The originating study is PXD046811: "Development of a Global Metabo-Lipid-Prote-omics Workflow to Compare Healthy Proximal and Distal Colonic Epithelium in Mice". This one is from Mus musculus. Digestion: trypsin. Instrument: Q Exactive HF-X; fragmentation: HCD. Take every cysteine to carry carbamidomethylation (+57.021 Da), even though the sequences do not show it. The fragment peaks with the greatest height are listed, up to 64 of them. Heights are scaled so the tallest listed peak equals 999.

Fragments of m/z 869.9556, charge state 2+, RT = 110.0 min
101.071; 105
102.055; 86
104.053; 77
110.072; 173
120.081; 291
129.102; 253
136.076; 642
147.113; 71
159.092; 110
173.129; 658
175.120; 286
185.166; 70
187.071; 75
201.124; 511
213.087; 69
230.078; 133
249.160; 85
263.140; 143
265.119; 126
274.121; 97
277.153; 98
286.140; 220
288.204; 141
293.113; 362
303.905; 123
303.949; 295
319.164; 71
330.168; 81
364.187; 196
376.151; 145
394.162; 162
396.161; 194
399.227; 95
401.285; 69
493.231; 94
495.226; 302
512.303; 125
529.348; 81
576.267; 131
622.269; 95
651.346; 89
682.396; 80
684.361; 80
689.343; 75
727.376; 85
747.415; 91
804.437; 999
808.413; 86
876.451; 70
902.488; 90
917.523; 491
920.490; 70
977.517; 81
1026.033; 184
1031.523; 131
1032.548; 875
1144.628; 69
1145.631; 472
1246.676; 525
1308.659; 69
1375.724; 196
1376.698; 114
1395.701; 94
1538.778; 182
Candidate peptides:
  TVYETLDIGW(diox)QLLR [probable, 90%]
Modified residues: dioxidation on W10
Formula: C79H123N19O25
Theoretical neutral mass: 1737.8938 Da
Precursor mass error: +1.7 ppm
Backbone bonds with an ion: 12 of 13
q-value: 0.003
Source protein: V-type proton ATPase subunit B, brain isoform (Atp6v1b2, P62814)
Position in protein: 472-485
Organism: Mus musculus
Precursor neutral mass: 1737.897 Da
Identified fragments: 101.071 is imm Q; 102.055 is imm E; 136.076 is imm Y; 159.092 is imm W; 173.129 is a2+; 175.120 is y1+; 201.124 is b2+; 263.140 is VY internal; 265.119 is YE-CO internal; 286.140 is DIG internal; 288.204 is y2+; 293.113 is YE internal; 330.168 is TLD internal; 364.187 is b3+; 376.151 is YET-H2O internal; 394.162 is YET internal; 399.227 is LDIG internal; 401.285 is y3+; 493.231 is b4+; 529.348 is y4+; 576.267 is b5-H2O+; 689.343 is b6-H2O+; 747.415 is y5+; 804.437 is y6+; 917.523 is y7+; 1032.548 is y8+; 1145.631 is y9+; 1246.676 is y10+; 1375.724 is y11+; 1538.778 is y12+